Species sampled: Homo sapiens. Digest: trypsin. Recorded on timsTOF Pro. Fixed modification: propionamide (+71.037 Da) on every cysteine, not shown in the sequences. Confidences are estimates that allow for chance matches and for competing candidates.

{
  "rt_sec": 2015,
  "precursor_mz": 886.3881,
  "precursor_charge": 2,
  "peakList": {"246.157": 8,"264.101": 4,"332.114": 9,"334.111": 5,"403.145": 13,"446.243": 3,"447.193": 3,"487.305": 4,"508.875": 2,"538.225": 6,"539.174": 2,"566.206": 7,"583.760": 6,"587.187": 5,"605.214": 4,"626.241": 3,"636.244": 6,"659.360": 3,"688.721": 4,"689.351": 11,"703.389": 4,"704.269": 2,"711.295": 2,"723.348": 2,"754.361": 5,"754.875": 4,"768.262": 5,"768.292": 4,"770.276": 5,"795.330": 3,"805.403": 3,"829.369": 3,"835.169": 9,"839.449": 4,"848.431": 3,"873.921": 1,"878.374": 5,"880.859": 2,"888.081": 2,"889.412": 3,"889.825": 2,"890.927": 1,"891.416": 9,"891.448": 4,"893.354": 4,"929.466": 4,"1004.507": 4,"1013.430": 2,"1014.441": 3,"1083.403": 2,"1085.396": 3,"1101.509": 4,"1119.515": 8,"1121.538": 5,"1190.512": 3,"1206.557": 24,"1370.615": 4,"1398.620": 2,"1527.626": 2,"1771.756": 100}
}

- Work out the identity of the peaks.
  246.157 y2, 332.114 b3, 403.145 b4, 566.206 b5, 689.351 y6, 768.262 b7, 891.416 y8, 1004.507 y9, 1083.403 b10, 1101.509 y10-H2O, 1119.515 y10, 1206.557 y11, 1771.756 prec

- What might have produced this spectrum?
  {"DTDAYSDLSDGEKEAR": 0.99}

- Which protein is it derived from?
  Protein FAM131B (FAM131B, Q86XD5), residues 109 to 124.

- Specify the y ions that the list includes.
  y2, y6, y8, y9, y10 and y11.

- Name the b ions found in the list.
  b3, b4, b5, b7 and b10.